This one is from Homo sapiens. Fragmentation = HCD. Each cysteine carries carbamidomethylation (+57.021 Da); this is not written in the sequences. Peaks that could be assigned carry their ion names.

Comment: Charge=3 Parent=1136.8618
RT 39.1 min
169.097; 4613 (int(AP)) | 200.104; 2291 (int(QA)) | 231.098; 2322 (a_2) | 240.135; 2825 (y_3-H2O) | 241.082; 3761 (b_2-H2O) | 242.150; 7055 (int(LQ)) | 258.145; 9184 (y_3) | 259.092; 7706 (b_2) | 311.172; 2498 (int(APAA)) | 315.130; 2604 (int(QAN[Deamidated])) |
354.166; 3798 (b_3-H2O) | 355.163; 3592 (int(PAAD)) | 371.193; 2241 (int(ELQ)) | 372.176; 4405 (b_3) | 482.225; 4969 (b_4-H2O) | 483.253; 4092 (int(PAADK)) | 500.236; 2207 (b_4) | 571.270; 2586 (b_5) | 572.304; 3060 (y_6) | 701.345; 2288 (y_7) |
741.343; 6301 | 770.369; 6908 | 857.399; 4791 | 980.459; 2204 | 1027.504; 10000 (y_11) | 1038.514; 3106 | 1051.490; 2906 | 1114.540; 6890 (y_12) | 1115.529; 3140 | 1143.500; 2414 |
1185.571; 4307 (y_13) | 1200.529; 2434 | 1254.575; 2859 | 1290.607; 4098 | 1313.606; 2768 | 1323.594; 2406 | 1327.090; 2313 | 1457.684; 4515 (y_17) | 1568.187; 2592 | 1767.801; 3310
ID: EELQAN[Deamidated]GSAPAADKEEPAAAGSGAASPSAAEKGEPAA 0.90
Mods: deamidation on N6; Formula: C140H222N40O59; Intensity explained: 66%; Bond coverage: 11 of 36; Species: Homo sapiens; Measured neutral mass: 3407.564 Da; Order not shown by the fragments: N6-A20, G21-A24, P27-A30, K32-E34, P35-A37